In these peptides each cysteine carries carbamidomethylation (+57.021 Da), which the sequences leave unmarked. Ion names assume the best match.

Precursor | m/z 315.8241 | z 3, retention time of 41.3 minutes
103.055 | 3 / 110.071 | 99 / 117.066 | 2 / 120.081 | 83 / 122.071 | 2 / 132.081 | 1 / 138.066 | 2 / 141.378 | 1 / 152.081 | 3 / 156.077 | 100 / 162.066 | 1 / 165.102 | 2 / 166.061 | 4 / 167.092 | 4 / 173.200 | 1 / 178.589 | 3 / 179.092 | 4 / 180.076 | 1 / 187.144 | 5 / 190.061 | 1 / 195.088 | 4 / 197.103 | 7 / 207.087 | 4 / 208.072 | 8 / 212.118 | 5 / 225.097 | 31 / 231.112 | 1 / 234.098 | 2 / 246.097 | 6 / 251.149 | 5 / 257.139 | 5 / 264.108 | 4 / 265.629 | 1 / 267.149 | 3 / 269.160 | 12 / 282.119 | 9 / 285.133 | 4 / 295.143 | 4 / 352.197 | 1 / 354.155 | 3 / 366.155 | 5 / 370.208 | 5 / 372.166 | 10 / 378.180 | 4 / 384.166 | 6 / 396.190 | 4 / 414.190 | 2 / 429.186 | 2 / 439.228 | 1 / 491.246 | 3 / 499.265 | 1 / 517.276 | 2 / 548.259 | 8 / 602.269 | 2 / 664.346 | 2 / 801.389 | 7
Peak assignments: 110.07 is Imm-H | 117.07 is a2 | 120.08 is Imm-F | 138.07 is y1-18 | 156.08 is y1 | 197.10 is int(SH-28) | 207.09 is int(SH-18) | 225.10 is int(SH) | 251.15 is y2-18 | 257.14 is int(HF-28) | 264.11 is b3-18 | 267.15 is int(FF-28) | 269.16 is y2 | 282.12 is b3 | 285.13 is int(HF) | 295.14 is int(FF) | 352.20 is y3-18 | 354.16 is int(SHF-18) | 370.21 is y3 | 372.17 is int(SHF) | 378.18 is int(FFT-18) | 396.19 is int(FFT) | 429.19 is b4 | 499.27 is y4-18 | 517.28 is y4 | 664.35 is y5
Candidate: GSHFFTLH - secure
Modified residues: none; Elemental formula: C45H60N12O11; Calculated mass: 944.4505 Da; Error: +0.0 ppm; Explained intensity: 80%; Backbone bonds with an ion: 5 of 7; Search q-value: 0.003; Source protein: Ferritin/DPS domain-containing protein (HMPREF9195_00594, A0AA87NTL7); Position in protein: 32-39; Precursor neutral mass: 944.450 Da; Peptide ends: one end was not made by the enzyme; Order not shown by the fragments: G1-H3

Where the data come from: Sample details: material: cell pellet. Digestion protease: trypsin. Acquisition instrument: Q Exactive.